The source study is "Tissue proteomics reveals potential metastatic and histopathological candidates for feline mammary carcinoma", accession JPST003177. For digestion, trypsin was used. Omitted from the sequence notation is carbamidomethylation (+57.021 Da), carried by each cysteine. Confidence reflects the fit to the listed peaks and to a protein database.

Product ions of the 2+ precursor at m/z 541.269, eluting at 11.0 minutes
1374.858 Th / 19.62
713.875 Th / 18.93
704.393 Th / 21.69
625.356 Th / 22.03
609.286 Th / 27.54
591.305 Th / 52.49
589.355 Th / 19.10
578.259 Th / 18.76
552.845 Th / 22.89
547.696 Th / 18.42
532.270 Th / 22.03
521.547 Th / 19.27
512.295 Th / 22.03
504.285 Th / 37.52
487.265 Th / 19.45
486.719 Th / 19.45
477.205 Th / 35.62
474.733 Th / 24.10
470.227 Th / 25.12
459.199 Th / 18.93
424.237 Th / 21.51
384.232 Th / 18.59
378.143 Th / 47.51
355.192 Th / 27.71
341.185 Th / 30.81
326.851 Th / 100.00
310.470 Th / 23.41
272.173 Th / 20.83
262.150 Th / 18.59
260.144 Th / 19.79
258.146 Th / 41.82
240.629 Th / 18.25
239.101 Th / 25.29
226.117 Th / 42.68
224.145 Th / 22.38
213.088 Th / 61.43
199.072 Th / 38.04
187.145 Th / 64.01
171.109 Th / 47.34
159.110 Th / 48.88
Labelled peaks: y(2) +SR at 262.15, y(4) +EL at 504.29, y(5) +S at 591.31, y(6) +L at 704.39, b(3) +(pyro)-QEH at 378.14, b(5) +LS at 578.26, a(2) at 213.09, p-18^2 at 532.27
Best candidate: (pyro)-QEHLSELSR
Confidence: very high, 98%
Next best: nothing close
Molecular formula: C45H72N14O17; Bonds covered: 4 of 8; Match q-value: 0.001; Neutral mass: 1080.523 Da; Residues whose order the peaks leave open: Q1-H3, E6-L7, S8-R9